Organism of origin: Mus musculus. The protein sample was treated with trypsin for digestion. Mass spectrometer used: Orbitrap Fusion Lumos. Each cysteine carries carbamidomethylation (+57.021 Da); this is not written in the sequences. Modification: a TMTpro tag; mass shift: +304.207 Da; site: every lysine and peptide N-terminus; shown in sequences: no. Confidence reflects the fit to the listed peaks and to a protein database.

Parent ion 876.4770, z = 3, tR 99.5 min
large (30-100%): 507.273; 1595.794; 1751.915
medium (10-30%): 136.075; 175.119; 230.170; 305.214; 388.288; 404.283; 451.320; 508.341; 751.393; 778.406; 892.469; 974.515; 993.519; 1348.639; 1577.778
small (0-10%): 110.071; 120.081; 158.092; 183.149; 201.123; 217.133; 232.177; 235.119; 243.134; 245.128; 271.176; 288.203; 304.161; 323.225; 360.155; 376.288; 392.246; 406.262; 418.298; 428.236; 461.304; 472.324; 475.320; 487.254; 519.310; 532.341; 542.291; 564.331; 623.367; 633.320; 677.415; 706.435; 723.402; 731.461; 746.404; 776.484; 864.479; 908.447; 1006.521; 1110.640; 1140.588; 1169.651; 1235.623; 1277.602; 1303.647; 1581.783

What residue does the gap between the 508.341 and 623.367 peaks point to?
Taking the difference yields 115.026, in agreement with aspartate (D), residue mass 115.027.

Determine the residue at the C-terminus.
Lysine, i.e. K.

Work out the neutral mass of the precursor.
2626.409 Da, obtained as 3 × (m/z − 1.00728).

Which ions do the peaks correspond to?
y1+ +K at 451.320 | y2+ +G at 508.341 | y3+ +D at 623.367 | y6+ +PGD at 892.469 | b1+ +S at 392.246 | b2+ +D at 507.273 | b4+ +PF at 751.393 | b5+ +L at 864.479 | b6+ +E at 993.519 | b7+ +F at 1140.588 | b8+ +Y at 1303.647 | a4+ at 723.402 | int(DPF) at 360.155 | int(PFLE) at 487.254 | immonium F at 120.081 | immonium Y at 136.075 | tag ion at 305.214

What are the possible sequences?
SDPFLEFYKPGDDGK [99%]
Another precursor seems to contribute: VAGMDVELTVEER, charge 2, m/z 876.46; its peaks: y1+ at 175.119 | y2+ at 304.161 | b2+ at 475.320 | b3+ at 532.341 | y5+ at 633.320 | y6+ at 746.404 | b5+ at 778.406 | y8+ at 974.515 | b7+ at 1006.521 | y11+ at 1277.602 | y12+ at 1348.639